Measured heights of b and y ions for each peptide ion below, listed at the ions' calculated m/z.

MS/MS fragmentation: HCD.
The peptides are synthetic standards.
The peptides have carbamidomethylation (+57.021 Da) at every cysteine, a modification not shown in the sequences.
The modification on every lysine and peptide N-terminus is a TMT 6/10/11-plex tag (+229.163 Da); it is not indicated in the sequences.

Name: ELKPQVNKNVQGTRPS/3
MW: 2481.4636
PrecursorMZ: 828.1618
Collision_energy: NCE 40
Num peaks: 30
203.103 400 y(2)
359.204 999 y(3)
415.281 400 b(3)++
460.251 80 y(4)
472.297 529 b(2)
517.273 300 y(5)
527.837 250 b(5)++
577.371 110 b(6)++
608.354 90 y(9)++
634.392 130 b(7)++
645.331 160 y(6)
665.375 120 y(10)++
714.910 80 y(11)++
744.400 250 y(7)
778.939 60 y(12)++
813.021 120 b(8)++
827.465 849 y(13)++
829.555 869 b(3)
858.443 280 y(8)
870.043 270 b(9)++
919.577 60 b(10)++
1006.094 170 y(14)++
1012.117 60 b(12)++
1054.666 180 b(5)
1062.641 340 b(13)++
1215.701 120 y(9)
1267.777 110 b(7)
1329.744 270 y(10)
1428.812 100 y(11)
1653.923 460 y(13)

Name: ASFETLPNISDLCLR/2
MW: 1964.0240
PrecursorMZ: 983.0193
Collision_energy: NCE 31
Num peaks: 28
175.119 150 y(1)
288.203 30 y(2)
301.207 260 b(1)
388.239 170 b(2)
448.234 30 y(3)
535.308 130 b(3)
544.282 30 y(9)++
561.318 729 y(4)
664.350 350 b(4)
676.345 40 y(5)
763.377 100 y(6)
765.398 410 b(5)
876.461 40 y(7)
878.482 859 b(6)
990.504 10 y(8)
1087.556 999 y(9)
1089.578 90 b(8)
1200.641 170 y(10)
1202.662 80 b(9)
1289.694 10 b(10)
1301.688 250 y(11)
1404.721 300 b(11)
1430.731 120 y(12)
1517.805 30 b(12)
1577.799 100 y(13)
1664.831 190 y(14)
1677.836 40 b(13)
1790.920 40 b(14)

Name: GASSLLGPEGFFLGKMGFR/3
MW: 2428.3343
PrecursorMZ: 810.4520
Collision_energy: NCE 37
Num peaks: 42
120.081 220 immonium F
175.119 270 y(1)
287.192 130 b(1)
322.187 30 y(2)
358.229 180 b(2)
379.209 120 y(3)
445.261 150 b(3)
462.768 70 y(6)++
510.249 130 y(4)
519.310 90 y(7)++
532.293 559 b(4)
592.844 140 y(8)++
645.377 999 b(5)
666.378 100 y(9)++
694.889 460 y(10)++
758.461 869 b(6)
807.937 330 y(12)++
815.482 819 b(7)
836.448 529 y(13)++
867.507 30 y(5)
892.990 220 y(14)++
912.535 40 b(8)
924.529 330 y(6)
949.532 50 y(15)++
960.553 100 b(15)++
993.048 80 y(16)++
1026.074 50 b(16)++
1036.564 80 y(17)++
1037.613 260 y(7)
1041.578 170 b(9)
1054.584 60 b(17)++
1072.082 60 y(18)++
1098.599 160 b(10)
1128.119 160 b(18)++
1184.681 230 y(8)
1245.668 90 b(11)
1331.750 70 y(9)
1388.771 160 y(10)
1392.736 40 b(12)
1614.866 130 y(12)
1671.888 200 y(13)
1784.972 40 y(14)

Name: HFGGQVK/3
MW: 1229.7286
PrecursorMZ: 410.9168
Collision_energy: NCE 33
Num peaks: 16
184.118 70 b(1)++
238.176 30 y(2)++
257.652 110 b(2)++
286.163 270 b(3)++
314.674 170 b(4)++
367.229 729 b(1)
376.276 999 y(1)
378.703 240 b(5)++
475.344 549 y(2)
514.298 100 b(2)
571.319 100 b(3)
603.403 50 y(3)
628.340 230 b(4)
660.424 60 y(4)
717.446 60 y(5)
756.399 120 b(5)

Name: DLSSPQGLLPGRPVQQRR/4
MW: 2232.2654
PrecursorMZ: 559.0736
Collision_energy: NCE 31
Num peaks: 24
175.119 150 y(1)
345.197 20 b(1)
365.216 130 y(9)+++
402.911 70 y(10)+++
440.605 30 y(11)+++
459.613 60 y(12)+++
498.794 20 y(8)++
502.299 10 y(13)+++
534.650 300 y(14)+++
545.313 130 b(3)
547.320 999 y(9)++
563.660 20 y(15)+++
603.863 290 y(10)++
632.345 589 b(4)
660.405 110 y(11)++
687.059 10 b(17)+++
688.915 539 y(12)++
752.945 130 y(13)++
783.458 10 y(6)
801.471 50 y(14)++
857.457 40 b(6)
914.478 180 b(7)
1027.562 70 b(8)
1140.646 10 b(9)

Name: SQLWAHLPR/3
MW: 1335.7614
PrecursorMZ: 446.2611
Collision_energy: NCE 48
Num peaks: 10
175.119 470 y(1)
261.661 60 y(4)++
272.172 450 y(2)
317.202 649 b(1)
385.256 180 y(3)
445.261 999 b(2)
522.315 120 y(4)
558.345 250 b(3)
593.352 110 y(5)
744.424 40 b(4)

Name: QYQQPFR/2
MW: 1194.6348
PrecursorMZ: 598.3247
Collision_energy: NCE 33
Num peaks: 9
175.119 579 y(1)
358.229 390 b(1)
419.240 210 y(3)
521.292 200 b(2)
649.351 380 b(3)
675.357 100 y(5)
777.409 999 b(4)
838.421 340 y(6)
1021.530 240 b(6)

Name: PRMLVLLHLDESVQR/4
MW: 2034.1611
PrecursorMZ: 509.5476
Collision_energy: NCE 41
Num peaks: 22
175.119 500 y(1)
242.166 30 b(2)++
303.178 60 y(2)
307.686 30 b(3)++
364.228 130 b(4)++
397.253 50 b(8)+++
402.246 60 y(3)
413.762 370 b(5)++
470.304 999 b(6)++
473.290 160 b(10)+++
489.278 280 y(4)
492.249 50 y(8)++
516.304 30 b(11)+++
526.846 699 b(7)++
595.376 80 b(8)++
618.321 400 y(5)
727.449 40 b(4)
733.348 609 y(6)
826.517 190 b(5)
846.432 270 y(7)
939.601 310 b(6)
1052.685 170 b(7)

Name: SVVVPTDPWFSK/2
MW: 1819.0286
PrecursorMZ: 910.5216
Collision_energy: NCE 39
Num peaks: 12
317.202 470 b(1)
376.276 210 y(1)
416.271 779 b(2)
463.308 280 y(2)
515.339 999 b(3)
610.376 180 y(3)
614.407 420 b(4)
796.456 40 y(4)
893.508 420 y(5)
927.535 80 b(7)
1008.535 20 y(6)
1206.636 80 y(8)

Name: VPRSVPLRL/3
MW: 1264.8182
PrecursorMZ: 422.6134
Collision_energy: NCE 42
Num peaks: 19
132.102 50 y(1)
249.674 50 y(4)++
288.203 120 y(2)
291.700 350 b(3)++
329.239 999 b(1)
335.216 290 b(4)++
384.750 599 b(5)++
401.287 100 y(3)
426.291 10 b(2)
433.276 170 b(6)++
469.301 100 y(8)++
489.819 140 b(7)++
498.340 669 y(4)
582.393 10 b(3)
597.408 50 y(5)
669.424 20 b(4)
684.440 140 y(6)
768.493 10 b(5)
840.541 20 y(7)